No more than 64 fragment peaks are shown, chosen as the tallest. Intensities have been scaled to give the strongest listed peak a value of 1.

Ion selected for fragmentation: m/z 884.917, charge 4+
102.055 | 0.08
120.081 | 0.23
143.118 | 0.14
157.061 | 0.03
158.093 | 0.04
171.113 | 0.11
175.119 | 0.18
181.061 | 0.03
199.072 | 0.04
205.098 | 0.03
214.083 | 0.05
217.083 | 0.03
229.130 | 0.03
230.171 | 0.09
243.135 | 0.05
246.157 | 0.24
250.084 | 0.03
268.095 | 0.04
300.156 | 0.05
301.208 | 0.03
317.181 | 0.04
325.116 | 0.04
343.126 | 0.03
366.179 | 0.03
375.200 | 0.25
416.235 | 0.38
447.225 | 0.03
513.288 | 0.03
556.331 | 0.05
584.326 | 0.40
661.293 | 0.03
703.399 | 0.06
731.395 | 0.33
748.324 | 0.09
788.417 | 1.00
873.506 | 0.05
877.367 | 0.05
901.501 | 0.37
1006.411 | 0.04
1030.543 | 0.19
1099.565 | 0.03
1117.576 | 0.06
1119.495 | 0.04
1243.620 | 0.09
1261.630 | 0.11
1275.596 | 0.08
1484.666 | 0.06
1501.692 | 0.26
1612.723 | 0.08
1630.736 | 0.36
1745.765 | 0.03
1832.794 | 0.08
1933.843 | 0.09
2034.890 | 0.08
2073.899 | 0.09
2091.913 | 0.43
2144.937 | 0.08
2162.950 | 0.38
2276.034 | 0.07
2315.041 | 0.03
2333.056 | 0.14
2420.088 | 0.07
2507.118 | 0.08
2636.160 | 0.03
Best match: (tmt)-ADPAFGLESSGIAGTTSDEPERIEESGNDEAR
P(correct): 99%
Formula: C143[13C]4H231N40[15N]O60 | Share of listed intensity explained: 96% | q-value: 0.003 | Source protein: SWI/SNF complex subunit SMARCC2 (SMARCC2, Q8TAQ2) | Residues: 729-760 | Observed mass: 3535.639 Da | Order taken from the database: P20-E21, G27-D29
Peak identities: E immonium 102.055; F immonium 120.081; int(GL-28) 143.118; y1-17 158.093; int(GL) 171.113; y1 175.119; int(ES-18) 199.072; int(FG) 205.098; int(ES) 217.083; y2-17 229.130; tag ion 230.171; int(LE) 243.135; y2 246.157; int(GLE) 300.156; b1 301.208; y3 375.200; b2 416.235; int(FGLE) 447.225; b3 513.288; a4 556.331; b4 584.326; y6 661.293; a5 703.399; b5 731.395; y7 748.324; b6 788.417; a7 873.506; y8 877.367; b7 901.501; y9 1006.411; b8 1030.543; b9-18 1099.565; b9 1117.576; y10 1119.495; b11-18 1243.620; b11 1261.630; y11 1275.596; y13-17 1484.666; y13 1501.692; y14-18 1612.723; y14 1630.736; y15 1745.765; y16 1832.794; y17 1933.843; y18 2034.890; y19-18 2073.899; y19 2091.913; y20-18 2144.937; y20 2162.950; y21 2276.034; y22-18 2315.041; y22 2333.056; y23 2420.088; y24 2507.118; y25 2636.160

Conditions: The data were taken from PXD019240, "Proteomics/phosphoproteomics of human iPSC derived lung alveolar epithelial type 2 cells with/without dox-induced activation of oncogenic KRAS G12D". The sample analysed here came from Homo sapiens. Recorded for this sample: strain: iPSC line with NKX2-1 GFP and SFTPC tdTomato reporters; material: iPSC-derived alveolar epithelial type 2 cells; genotype: doxycycline-inducible KRAS G12D in AAVS1; extract: whole proteome; tmt mix: doxycycline vs vehicle. Enzyme: trypsin. Measured on Q Exactive HF-X. Multiply charged fragments may be listed at their singly charged m/z, since the data were charge-deconvoluted.